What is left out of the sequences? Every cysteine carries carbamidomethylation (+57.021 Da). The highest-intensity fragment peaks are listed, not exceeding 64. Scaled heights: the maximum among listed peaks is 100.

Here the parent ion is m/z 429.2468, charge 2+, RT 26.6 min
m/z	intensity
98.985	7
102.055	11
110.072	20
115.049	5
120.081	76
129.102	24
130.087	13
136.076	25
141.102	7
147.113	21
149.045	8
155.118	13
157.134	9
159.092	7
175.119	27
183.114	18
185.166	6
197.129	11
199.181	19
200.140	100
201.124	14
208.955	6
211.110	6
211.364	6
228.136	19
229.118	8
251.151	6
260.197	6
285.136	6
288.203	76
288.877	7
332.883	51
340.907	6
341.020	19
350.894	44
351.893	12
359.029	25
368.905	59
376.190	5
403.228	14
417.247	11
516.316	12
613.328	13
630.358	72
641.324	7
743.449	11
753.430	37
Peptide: NLNIDLR [very strong, 99%]
Cleavages seen: 6 of 6
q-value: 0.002
Observed mass: 856.479 Da
Order taken from the database: none
Peak labels:
175.12 y1
200.14 a2
211.11 b2-NH3
228.14 b2
288.20 y2
403.23 y3
516.32 y4
613.33 y5-NH3
630.36 y5
743.45 y6

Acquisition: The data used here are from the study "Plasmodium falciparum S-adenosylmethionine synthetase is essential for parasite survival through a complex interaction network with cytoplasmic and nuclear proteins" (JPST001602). Conditions of this sample: organism: Plasmodium falciparum; strain: NF54; extract: streptavidin pull-down of biotinylated proteins; method: nanoLC-MS/MS Orbitrap Exploris 480 DDA positive mode. Peptides were generated by digestion with trypsin. How were the ions fragmented? By HCD.